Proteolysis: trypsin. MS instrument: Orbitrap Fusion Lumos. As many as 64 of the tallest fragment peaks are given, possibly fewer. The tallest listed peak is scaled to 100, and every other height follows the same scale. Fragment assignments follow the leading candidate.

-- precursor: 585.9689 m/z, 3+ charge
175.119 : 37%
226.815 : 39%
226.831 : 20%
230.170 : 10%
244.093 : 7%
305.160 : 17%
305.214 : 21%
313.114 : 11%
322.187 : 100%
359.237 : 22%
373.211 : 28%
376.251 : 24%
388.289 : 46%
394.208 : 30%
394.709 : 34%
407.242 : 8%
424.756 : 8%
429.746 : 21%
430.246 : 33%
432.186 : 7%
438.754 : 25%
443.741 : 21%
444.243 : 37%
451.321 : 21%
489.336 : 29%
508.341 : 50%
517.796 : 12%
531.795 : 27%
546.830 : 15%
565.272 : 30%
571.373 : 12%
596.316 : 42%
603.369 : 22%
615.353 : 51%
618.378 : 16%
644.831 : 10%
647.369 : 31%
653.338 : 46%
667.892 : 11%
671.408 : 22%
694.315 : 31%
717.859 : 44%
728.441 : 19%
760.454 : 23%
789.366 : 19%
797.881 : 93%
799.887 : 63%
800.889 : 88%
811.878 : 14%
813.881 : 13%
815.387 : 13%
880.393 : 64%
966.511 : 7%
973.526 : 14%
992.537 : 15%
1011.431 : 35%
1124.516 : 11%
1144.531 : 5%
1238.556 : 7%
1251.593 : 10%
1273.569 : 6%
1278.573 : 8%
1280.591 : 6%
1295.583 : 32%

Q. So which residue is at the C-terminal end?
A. Residue: arginine (R).

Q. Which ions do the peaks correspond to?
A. y1 = 175.119, EN internal = 244.093, y2-NH3 = 305.160, cleaved tag = 305.214, y2 = 322.187, b5-H2O^2+ = 429.746, b5-NH3^2+ = 430.246, y6-NH3^2+ = 432.186, b5^2+ = 438.754, b6^2+ = 531.795, y4 = 565.272, b7^2+ = 596.316, b3-NH3 = 615.353, b8-NH3^2+ = 644.831, b8^2+ = 653.338, y5 = 694.315, b9^2+ = 717.859, b4-NH3 = 728.441, y6 = 880.393, y7 = 1011.431, y8 = 1124.516, y9 = 1238.556, y10 = 1295.583

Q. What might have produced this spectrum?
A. [TMTpro]-RGNIMWENEFR (0.99)

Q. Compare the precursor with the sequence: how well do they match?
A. Error +0.1 ppm vs. calculated m/z 585.9688.

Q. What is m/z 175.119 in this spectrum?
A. Peak at m/z 175.119, assigned y1: the last residue (R), charge 1+.

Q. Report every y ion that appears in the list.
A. y1, y2, y4, y5, y6, y7, y8, y9 and y10.

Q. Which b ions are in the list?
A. b5, b6, b7, b8 and b9.